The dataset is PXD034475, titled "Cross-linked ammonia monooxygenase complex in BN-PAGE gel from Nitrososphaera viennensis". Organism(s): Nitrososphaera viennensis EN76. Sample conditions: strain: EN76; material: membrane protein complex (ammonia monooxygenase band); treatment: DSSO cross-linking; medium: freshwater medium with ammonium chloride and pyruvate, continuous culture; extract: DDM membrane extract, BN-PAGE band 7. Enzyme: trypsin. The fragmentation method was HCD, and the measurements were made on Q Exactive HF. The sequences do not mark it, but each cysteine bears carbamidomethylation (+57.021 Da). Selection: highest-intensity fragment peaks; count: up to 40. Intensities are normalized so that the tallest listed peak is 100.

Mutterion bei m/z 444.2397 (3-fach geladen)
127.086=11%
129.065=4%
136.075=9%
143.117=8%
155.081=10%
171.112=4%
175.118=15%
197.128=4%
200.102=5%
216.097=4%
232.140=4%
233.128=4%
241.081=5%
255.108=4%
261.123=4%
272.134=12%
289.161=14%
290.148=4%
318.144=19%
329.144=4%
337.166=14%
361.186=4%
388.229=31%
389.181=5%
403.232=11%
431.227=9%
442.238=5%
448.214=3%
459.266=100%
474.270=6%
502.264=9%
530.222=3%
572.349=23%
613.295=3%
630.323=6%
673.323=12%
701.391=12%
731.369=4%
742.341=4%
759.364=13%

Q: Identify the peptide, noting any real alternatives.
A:
1) GPYIAQEIAVNR (0.99)

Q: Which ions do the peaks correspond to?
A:
y(1)	175.118
y(2)	289.161
y(3)	388.229
y(4)	459.266
y(5)	572.349
y(6)	701.391
b(2)	155.081
b(3)	318.144
b(4)	431.227
b(5)	502.264
b(6)	630.323
b(7)	759.364
y(2)-17	272.134
y(4)-17	442.238
b(6)-17	613.295
b(7)-17	742.341
a(2)	127.086
a(3)	290.148
a(4)	403.232
a(5)	474.270
a(7)	731.369
internal-AV-28	143.117
internal-AV	171.112
internal-AQ	200.102
internal-PY-28	233.128
internal-PY	261.123
internal-AQE	329.144
immonium Y	136.075

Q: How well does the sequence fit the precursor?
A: The calculated m/z equals 444.2420; accordingly, the error equals -5.1 ppm.

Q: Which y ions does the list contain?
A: y1, y2, y3, y4, y5 and y6.

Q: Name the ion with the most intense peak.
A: The signal at m/z 459.266 is annotated y(4): the last 4 residues (AVNR), charge 1+.

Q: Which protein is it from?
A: Uncharacterized protein (NVIE_005910, A0A060HGU1), residues 332 to 343.